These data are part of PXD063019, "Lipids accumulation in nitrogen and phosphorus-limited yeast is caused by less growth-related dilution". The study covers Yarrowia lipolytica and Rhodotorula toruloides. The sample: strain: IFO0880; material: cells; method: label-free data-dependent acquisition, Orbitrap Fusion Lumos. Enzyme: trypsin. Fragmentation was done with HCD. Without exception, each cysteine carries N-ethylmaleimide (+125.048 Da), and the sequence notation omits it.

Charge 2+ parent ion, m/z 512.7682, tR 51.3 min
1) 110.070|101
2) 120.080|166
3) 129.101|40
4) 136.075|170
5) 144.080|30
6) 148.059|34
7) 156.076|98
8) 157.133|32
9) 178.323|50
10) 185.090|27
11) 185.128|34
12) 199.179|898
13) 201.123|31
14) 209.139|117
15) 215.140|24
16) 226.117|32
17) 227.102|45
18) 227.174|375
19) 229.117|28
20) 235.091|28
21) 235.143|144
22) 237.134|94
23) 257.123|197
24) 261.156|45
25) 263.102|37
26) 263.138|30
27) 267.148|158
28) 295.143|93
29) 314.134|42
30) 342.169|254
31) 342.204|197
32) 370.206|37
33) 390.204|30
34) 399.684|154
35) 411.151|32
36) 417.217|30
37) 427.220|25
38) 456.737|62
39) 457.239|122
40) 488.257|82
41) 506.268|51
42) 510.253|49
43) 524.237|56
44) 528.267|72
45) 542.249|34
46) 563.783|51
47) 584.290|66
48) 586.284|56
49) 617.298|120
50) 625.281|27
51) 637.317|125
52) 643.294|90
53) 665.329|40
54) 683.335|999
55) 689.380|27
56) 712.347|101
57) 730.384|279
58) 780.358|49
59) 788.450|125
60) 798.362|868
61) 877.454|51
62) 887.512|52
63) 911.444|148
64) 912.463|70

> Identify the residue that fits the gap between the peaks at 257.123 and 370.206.
Delta = 113.083; match: leucine or isoleucine (L/I) (residue mass 113.084).

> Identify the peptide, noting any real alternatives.
LLDPESITH
Reliability: confident

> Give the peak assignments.
immonium H at 110.070 | y1 at 156.076 | a2 at 199.179 | internal SI at 201.123 | internal IT at 215.140 | internal PE at 227.102 | b2 at 227.174 | internal LD at 229.117 | y2 at 257.123 | internal PES at 314.134 | y6 2+ at 342.169 | b3 at 342.204 | y3 at 370.206 | y7 2+ at 399.684 | internal PESI at 427.220 | y4 at 457.239 | internal PESIT at 528.267 | y5 at 586.284 | b6-H2O at 637.317 | y6-H2O at 665.329 | y6 at 683.335 | y7-H2O at 780.358 | y7 at 798.362 | y8 at 911.444

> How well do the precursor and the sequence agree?
The calculated m/z is 512.7691, so the error is -1.8 ppm.